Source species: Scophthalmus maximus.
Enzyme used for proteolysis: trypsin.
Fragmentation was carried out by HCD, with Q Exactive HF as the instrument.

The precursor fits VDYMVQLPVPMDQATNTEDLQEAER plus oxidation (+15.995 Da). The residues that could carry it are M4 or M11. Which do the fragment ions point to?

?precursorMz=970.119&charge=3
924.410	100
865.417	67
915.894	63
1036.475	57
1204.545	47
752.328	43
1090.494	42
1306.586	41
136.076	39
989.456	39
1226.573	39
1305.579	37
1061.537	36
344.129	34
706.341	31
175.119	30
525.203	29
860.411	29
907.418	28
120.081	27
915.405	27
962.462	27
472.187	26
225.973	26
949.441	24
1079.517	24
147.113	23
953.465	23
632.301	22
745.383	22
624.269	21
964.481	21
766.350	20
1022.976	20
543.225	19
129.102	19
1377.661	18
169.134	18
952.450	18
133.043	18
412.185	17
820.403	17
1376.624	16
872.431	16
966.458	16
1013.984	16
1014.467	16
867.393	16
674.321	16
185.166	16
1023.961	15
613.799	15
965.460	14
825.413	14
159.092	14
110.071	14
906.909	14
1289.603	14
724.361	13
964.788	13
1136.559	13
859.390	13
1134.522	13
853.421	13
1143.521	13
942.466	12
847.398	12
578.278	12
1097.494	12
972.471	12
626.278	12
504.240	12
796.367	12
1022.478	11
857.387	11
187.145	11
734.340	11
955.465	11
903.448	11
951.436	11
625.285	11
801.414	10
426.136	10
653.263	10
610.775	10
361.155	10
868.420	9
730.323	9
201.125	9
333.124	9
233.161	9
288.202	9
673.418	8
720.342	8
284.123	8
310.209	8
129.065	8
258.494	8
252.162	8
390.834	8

M4 bears the modification, and the peptide is VDYM[+15.9949]VQLPVPMDQATNTEDLQEAER. Putting the modification on M4 matches b6 at 752.328, b7 at 865.417 and y16^2+ at 924.410; putting it on M11 does not.

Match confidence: almost certain
Matched peaks: {"175.119": "y1 +R", "504.240": "y4 +EAE", "632.301": "y5 +Q", "745.383": "y6 +L", "860.411": "y7 +D", "989.456": "y8 +E", "1090.494": "y9 +T", "1204.545": "y10 +N", "1305.579": "y11 +T", "1376.624": "y12 +A", "924.410": "y16^2+", "1022.478": "y18^2+ +PV", "525.203": "b4", "624.269": "b5 +V", "752.328": "b6 +Q", "865.417": "b7 +L", "962.462": "b8 +P", "1061.537": "b9 +V", "915.405": "y16-H2O^2+", "915.894": "y16-NH3^2+", "1134.522": "y20-NH3^2+", "801.414": "b7-CH4SO", "847.398": "b7-H2O", "344.129": "int(PMD)", "426.136": "int(DYM[+15.9949])", "472.187": "int(PMDQ)", "543.225": "int(PMDQA)", "136.076": "imm Y", "1022.976": "y18^2+ 13C", "1306.586": "y11 13C"}